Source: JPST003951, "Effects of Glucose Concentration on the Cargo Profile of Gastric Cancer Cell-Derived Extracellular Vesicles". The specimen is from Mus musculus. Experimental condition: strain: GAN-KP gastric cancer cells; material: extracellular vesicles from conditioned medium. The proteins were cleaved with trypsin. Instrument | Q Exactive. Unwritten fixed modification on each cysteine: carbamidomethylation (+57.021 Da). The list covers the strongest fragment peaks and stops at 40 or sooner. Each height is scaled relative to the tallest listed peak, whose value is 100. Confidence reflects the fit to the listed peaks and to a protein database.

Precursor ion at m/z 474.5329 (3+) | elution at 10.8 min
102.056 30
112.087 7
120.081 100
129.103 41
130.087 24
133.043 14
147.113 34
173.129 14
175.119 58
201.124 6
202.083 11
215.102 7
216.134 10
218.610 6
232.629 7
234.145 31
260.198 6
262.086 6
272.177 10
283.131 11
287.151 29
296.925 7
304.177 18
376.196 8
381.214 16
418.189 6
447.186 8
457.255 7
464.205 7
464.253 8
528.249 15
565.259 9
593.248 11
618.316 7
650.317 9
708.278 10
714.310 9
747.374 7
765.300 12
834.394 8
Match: FRCEDGEM[Oxidation]FSK - 99%
PTMs: oxidation on M8
Molecular formula: C59H88N16O21S2
Precursor mass error: +1.2 ppm
Intensity explained: 70%
Species: Mus musculus
Order taken from the database: F1-R2
Peak annotations:
* 147.113 = y1
* 234.145 = y2
* 381.214 = y3
* 528.249 = y4
* 714.310 = y6
* 304.177 = b2
* 464.205 = b3
* 593.248 = b4
* 708.278 = b5
* 765.300 = b6
* 129.103 = y1-H2O
* 130.087 = y1-NH3
* 216.134 = y2-H2O
* 464.253 = y4-CH4SO
* 650.317 = y6-CH4SO
* 287.151 = b2-NH3
* 447.186 = b3-NH3
* 565.259 = a4
* 102.056 = Imm-E
* 112.087 = Imm-R-NH3
* 120.081 = Imm-F
* 133.043 = Imm-C(cam)